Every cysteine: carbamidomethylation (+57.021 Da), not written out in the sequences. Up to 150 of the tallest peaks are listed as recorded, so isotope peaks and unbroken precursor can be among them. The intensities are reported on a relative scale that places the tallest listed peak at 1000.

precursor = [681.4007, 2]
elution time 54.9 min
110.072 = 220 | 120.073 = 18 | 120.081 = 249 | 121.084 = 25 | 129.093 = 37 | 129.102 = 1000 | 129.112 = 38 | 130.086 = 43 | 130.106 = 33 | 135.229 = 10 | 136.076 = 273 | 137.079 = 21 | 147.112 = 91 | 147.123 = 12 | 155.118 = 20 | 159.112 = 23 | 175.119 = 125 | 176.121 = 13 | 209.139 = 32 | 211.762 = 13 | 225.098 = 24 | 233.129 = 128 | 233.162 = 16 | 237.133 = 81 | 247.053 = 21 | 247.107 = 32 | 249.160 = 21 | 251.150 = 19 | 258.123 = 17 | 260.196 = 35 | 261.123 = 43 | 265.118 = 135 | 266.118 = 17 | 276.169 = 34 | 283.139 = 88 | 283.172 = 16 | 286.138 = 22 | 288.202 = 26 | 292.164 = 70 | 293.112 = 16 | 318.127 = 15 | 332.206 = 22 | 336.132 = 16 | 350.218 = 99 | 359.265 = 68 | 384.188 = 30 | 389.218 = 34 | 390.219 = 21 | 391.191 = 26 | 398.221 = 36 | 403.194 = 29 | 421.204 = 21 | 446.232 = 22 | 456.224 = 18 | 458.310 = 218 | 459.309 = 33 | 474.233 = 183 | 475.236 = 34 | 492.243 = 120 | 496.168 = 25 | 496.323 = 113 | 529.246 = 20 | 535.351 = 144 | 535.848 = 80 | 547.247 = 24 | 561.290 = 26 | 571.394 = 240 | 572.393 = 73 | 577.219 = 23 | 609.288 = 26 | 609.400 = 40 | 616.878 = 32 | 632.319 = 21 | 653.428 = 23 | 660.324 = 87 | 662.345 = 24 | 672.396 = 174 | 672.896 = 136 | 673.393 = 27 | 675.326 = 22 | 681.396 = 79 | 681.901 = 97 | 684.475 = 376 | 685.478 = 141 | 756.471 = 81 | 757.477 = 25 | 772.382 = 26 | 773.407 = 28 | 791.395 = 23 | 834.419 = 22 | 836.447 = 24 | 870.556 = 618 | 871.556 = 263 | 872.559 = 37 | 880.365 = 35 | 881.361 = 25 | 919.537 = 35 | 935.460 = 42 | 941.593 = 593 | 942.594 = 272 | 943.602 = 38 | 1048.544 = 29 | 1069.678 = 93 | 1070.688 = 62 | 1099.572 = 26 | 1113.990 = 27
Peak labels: y1 (175.119), y2 (288.202), y4 (458.310), y5 (571.394), y6 (684.475), y7 (870.556), y8 (941.593), y9 (1069.678), y9^2+ (535.351), y10^2+ (616.878), b2 (293.112), b3 (421.204), b4 (492.243), b6 (791.395), b3-18 (403.194), b4-18 (474.233), b5-18 (660.324), b6-18 (773.407), a2 (265.118), p-18^2+ (672.396), p^2+ (681.396), internal AW (258.123), internal YK (292.164), imm R (129.112), imm Y (136.076), imm Y 13C (137.079), y1 13C (176.121), a2 13C (266.118), y4 13C (459.309), b4-18 13C (475.236), y9^2+ 13C (535.848), y5 13C (572.393), p-18^2+ 13C (672.896), p-18^2+ 13C2 (673.393), p^2+ 13C (681.901), y6 13C (685.478), y7 13C (871.556), y7 13C2 (872.559), y8 13C (942.594), y8 13C2 (943.602), y9 13C (1070.688)
Sequence: EYKAWLLGLLR
Certainty: very high, 99%
Alternative assignments: none found
Modifications: none
Elemental formula: C66H104N16O15
Intensity explained: 59%
Observed mass: 1360.787 Da
Order not shown by the fragments: G8-L9

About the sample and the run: Organism(s): Homo sapiens. Fragmentation by HCD.